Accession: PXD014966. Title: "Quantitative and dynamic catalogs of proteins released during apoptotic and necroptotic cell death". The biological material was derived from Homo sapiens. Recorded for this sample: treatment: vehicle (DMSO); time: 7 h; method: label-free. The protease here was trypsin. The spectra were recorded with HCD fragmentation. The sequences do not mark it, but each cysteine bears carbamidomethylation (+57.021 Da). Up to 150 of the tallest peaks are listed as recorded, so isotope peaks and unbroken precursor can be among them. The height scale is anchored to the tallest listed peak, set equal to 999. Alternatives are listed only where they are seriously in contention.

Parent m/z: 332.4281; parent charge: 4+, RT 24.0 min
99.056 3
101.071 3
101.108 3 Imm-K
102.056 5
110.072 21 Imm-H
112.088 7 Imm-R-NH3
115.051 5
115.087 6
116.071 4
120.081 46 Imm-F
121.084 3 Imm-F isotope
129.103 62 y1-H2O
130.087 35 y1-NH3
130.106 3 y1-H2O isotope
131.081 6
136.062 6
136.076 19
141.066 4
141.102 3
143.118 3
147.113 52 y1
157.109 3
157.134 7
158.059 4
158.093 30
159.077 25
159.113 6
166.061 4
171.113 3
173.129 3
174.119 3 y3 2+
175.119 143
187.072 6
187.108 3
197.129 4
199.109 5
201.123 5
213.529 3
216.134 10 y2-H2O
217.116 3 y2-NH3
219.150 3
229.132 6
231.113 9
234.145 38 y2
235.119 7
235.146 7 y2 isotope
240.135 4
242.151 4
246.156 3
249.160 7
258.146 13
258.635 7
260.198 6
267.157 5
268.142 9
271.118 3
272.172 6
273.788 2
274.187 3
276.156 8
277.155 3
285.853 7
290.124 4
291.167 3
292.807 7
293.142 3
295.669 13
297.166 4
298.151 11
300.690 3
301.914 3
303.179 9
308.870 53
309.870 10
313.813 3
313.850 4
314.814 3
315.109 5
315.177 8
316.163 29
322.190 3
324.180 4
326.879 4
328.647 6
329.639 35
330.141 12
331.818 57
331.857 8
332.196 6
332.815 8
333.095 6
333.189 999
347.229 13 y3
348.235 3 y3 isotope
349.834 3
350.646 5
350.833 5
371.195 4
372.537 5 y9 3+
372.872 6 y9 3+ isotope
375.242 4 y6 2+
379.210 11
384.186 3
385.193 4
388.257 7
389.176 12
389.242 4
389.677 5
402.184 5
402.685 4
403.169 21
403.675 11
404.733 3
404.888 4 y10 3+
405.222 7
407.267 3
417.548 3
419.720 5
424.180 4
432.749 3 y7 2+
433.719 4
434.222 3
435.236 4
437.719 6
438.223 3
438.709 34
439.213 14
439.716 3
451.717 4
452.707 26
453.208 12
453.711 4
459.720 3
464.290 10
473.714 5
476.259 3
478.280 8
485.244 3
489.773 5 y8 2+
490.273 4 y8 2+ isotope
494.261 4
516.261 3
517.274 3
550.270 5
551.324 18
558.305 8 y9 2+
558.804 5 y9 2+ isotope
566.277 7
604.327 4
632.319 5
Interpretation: NPHNDRFVLSK
Est. probability: 0.99
Elemental formula: C58H91N19O17; Precursor mass error: -0.6 ppm; Bonds covered: 8 of 10; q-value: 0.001; Protein: Transketolase (TKT, P29401); Position in protein: 65-75; Organism: Homo sapiens; Measured neutral mass: 1325.683 Da